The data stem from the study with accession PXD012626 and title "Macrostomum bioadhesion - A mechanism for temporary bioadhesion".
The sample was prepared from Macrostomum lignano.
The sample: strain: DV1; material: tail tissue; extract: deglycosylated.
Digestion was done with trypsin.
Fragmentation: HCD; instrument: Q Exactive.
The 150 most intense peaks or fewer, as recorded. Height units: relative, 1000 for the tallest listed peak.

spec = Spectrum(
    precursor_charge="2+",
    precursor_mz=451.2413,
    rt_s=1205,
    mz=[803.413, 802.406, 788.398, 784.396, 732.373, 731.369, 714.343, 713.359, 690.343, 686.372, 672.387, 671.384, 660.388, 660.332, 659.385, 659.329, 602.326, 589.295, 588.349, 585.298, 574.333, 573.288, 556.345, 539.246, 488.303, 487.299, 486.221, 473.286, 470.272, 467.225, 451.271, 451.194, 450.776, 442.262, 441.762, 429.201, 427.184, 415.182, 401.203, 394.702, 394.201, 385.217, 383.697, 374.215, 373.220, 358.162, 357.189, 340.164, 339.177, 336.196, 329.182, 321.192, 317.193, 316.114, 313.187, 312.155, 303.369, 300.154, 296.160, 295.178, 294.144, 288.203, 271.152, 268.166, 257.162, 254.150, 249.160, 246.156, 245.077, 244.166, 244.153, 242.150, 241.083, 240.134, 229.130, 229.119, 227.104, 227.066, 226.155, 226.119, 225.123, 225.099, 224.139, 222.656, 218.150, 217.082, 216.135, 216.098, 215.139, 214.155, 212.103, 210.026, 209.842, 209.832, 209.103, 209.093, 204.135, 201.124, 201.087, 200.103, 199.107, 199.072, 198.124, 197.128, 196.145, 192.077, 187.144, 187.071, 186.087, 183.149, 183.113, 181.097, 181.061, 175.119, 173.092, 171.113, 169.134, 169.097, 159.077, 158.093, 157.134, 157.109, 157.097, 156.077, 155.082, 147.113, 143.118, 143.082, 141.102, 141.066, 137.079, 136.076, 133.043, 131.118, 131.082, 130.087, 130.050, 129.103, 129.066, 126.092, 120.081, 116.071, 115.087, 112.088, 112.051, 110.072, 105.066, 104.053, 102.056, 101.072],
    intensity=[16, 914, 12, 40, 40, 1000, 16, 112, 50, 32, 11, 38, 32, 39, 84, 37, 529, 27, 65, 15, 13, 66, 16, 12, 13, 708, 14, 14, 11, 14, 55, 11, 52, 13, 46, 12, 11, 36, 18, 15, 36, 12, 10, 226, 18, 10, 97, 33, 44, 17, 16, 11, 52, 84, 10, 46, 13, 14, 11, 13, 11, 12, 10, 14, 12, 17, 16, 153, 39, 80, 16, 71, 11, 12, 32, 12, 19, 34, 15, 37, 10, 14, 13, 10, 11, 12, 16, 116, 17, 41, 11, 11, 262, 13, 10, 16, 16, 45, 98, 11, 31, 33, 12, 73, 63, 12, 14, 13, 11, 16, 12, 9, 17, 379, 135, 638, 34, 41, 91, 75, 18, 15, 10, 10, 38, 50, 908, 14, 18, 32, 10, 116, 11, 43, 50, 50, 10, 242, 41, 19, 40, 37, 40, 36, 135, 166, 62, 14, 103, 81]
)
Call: VAEDIQAR
Confidence: firm
Elemental formula: C37H64N12O14
Theoretical neutral mass: 900.4665 Da
Bonds covered: 7 of 7
Precursor neutral mass: 900.468 Da
Residues whose order the peaks leave open: none
Annotated peaks:
y1: 175.119
y2: 246.156
y3: 374.215
y4: 487.299
y4(2+): 244.153
y5: 602.326
y6: 731.369
y7: 802.406
b2: 171.113
b3: 300.154
b4: 415.182
y1-H2O: 157.109
y1-NH3: 158.093
y2-NH3: 229.130
y3-NH3: 357.189
y4-NH3: 470.272
y5-NH3: 585.298
y6-H2O: 713.359
y6-NH3: 714.343
y7-H2O: 784.396
a2: 143.118
int. AE-CO: 173.092
int. QA: 200.103
int. AE: 201.087
int. DI-CO: 201.124
int. IQ-CO: 214.155
int. ED-CO: 217.082
int. ED-H2O: 227.066
int. DI: 229.119
int. IQ: 242.150
int. ED: 245.077
int. IQA: 313.187
int. AED: 316.114
int. EDI: 358.162
int. AEDI: 429.201
int. EDIQ: 486.221
Imm-Q: 101.072
Imm-E: 102.056
Imm-R-NH3: 112.088
y4 13C: 488.303
y6 13C: 732.373
y7 13C: 803.413